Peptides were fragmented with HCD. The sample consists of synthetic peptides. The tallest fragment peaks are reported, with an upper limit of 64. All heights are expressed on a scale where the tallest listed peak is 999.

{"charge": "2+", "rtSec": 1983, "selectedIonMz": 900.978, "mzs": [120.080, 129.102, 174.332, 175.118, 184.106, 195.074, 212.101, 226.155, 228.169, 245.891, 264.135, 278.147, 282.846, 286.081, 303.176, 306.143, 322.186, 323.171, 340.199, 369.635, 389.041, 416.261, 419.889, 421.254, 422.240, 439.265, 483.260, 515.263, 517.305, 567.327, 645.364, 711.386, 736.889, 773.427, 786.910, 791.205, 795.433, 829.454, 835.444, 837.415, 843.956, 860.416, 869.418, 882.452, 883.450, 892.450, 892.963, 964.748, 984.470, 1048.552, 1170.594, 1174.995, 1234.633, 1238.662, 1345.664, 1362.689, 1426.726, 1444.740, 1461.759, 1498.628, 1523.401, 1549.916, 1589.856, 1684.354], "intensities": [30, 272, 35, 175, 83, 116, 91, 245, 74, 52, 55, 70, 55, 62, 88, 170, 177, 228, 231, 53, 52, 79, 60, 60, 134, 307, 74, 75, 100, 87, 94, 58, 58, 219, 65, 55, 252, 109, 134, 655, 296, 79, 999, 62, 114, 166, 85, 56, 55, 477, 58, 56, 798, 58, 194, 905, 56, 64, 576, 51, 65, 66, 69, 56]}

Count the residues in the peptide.
It has 14 residues.

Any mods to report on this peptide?
No.

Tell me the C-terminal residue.
R, that is, arginine.

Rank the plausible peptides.
NPKVQWFQQQTLQR - 99%

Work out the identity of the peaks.
ion	m/z
F immonium	120.08
y1	175.12
a2	184.11
b2-17	195.07
b2	212.10
int(PK)	226.16
int(KV)	228.17
y2	303.18
b3-18	322.19
b3-17	323.17
b3	340.20
y3	416.26
b4-18	421.25
b4-17	422.24
b4	439.27
y4	517.31
b5	567.33
y5	645.36
y6	773.43
y12-17^2	786.91
y12^2	795.43
y13-17^2	835.44
y13^2	843.96
b7-18	882.45
b7-17	883.45
y8	1048.55
y9	1234.63
y10-17	1345.66
y10	1362.69
y11-17	1444.74
y11	1461.76
y12	1589.86